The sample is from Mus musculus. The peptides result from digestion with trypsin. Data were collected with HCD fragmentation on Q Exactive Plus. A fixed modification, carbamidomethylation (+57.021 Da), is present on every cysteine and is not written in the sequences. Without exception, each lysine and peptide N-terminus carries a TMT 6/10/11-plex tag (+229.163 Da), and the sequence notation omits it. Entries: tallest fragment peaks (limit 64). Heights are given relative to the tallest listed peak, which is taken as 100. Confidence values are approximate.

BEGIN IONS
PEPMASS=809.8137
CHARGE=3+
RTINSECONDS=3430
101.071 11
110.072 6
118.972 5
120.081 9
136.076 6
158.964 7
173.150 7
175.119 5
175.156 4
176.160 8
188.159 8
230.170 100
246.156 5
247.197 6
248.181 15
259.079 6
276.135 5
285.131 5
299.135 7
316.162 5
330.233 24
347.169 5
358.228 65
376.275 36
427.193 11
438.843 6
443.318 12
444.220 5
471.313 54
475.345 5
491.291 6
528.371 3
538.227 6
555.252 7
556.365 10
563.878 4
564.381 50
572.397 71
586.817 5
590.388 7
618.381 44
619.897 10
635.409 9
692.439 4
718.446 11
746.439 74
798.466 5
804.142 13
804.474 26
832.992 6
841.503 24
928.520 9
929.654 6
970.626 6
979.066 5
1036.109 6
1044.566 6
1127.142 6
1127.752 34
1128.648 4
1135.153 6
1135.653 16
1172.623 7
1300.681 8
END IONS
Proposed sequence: QIFQPSNQQPTKPVK [near certain]
Modifications: only the fixed ones | Chemical formula: C102[13C]12H186N25[15N]3O29 | Explained intensity: 80% | Precursor neutral mass: 2426.419 Da | Stretches of unproven order: P5-N7, P10-T11
Peak annotations:
imm Q	101.071
imm F	120.081
intact tag	230.170
internal FQ	276.135
internal PSN	299.135
a1+	330.233
b1+	358.228
y1+	376.275
internal QPSN	427.193
a2+	443.318
b2+	471.313
y2+	475.345
internal PSNQQ	555.252
internal PTK	556.365
y6++	564.381
y3+	572.397
a3+	590.388
b3+	618.381
y7-NH3++	619.897
y8++	692.439
a4+	718.446
b4+	746.439
parent-NH3+++	804.142
parent-NH3+++ isotope	804.474
y11-NH3++	832.992
y11++	841.503
b12++	928.520
y4+	929.654
y13++	979.066
b7+	1044.566
y6+	1127.752
b8+	1172.623
b9+	1300.681